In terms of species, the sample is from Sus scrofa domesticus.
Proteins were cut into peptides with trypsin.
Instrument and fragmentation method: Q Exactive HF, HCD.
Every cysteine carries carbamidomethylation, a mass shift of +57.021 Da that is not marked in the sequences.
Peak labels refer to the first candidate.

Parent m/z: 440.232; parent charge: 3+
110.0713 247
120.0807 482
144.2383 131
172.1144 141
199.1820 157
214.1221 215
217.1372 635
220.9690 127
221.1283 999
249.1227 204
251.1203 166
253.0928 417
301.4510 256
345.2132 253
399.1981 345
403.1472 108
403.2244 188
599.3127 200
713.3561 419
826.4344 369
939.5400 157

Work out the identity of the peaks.
399.1981 [y3+ +HDK]; 599.3127 [y5+ +SL]; 713.3561 [y6+ +N]; 826.4344 [y7+ +I]; 249.1227 [b2+ +TF]; 221.1283 [a2+]; 253.0928 [HD internal]; 110.0713 [imm. H]; 120.0807 [imm. F]

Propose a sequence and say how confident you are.
TFMLINSLHDK
Certainty: 0.99

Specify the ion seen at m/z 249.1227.
Assignment for m/z 249.1227: b2+, i.e. the first 2 residues (TF), charge 1+.

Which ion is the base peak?
m/z 221.1283, ion a2+, the first 2 residues (TF), charge 1+, minus CO.

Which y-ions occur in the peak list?
y3, y5, y6 and y7.